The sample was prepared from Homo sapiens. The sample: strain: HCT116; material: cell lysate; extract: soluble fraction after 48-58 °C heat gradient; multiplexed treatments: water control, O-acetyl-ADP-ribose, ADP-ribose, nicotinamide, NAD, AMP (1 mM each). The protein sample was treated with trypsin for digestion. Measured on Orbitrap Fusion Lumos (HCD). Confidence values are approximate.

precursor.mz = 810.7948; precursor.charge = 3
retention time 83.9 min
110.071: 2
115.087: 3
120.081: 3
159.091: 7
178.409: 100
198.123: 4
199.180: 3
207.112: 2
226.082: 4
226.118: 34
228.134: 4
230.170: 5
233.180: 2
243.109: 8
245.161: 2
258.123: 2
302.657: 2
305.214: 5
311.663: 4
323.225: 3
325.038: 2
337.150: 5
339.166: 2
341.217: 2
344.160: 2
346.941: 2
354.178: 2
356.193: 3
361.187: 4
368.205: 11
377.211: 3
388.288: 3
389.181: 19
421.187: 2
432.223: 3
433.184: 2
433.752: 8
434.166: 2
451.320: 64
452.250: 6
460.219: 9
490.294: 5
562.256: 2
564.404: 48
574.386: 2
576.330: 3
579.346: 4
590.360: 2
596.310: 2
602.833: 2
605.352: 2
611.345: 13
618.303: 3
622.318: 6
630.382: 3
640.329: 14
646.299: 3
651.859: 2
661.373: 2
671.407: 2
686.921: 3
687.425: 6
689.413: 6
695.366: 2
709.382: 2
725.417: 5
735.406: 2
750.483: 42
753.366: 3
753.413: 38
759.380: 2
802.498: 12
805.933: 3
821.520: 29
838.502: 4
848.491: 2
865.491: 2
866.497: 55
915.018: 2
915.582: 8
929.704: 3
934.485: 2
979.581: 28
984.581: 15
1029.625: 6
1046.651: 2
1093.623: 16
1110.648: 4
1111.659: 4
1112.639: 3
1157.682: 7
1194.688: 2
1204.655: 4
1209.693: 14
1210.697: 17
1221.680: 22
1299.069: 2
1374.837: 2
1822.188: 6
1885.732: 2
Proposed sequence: [TMTpro]-M[Oxidation]STLLINQPQYAWLK[TMTpro]
Conf.: 0.99
Calculated mass: 2429.3638 Da; Matched intensity: 68%; Bond coverage: 13 of 14; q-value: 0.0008; From protein: Alpha-aminoadipic semialdehyde dehydrogenase (ALDH7A1, P49419); Position in protein: 29-43; Species: Homo sapiens; Residues the ladder does not order: S2-T3
Annotated peaks: 159.091 -> immonium W, 198.123 -> internal-QP-CO, 226.118 -> internal-QP, 228.134 -> internal-IN, 243.109 -> internal-NQ, 258.123 -> internal-AW, 305.214 -> intact tag, 341.217 -> internal-LIN, 354.178 -> internal-QPQ, 356.193 -> internal-INQ, 389.181 -> internal-PQY, 421.187 -> internal-YAW, 451.320 -> y1, 452.250 -> b1, 460.219 -> internal-PQYA, 564.404 -> y2, 576.330 -> b3-CH4SO, 605.352 -> y7 2+, 622.318 -> b3-H2O, 640.329 -> b3, 646.299 -> internal-PQYAW, 689.413 -> b4-CH4SO, 725.417 -> a4, 735.406 -> b4-H2O, 750.483 -> y3, 753.413 -> b4, 759.380 -> internal-PQYAWL, 802.498 -> b5-CH4SO, 821.520 -> y4, 838.502 -> a5, 848.491 -> b5-H2O, 866.497 -> b5, 915.582 -> b6-CH4SO, 979.581 -> b6, 984.581 -> y5, 1029.625 -> b7-CH4SO, 1093.623 -> b7, 1112.639 -> y6, 1157.682 -> b8-CH4SO, 1204.655 -> b8-NH3, 1209.693 -> y7, 1210.697 -> y7 isotope, 1221.680 -> b8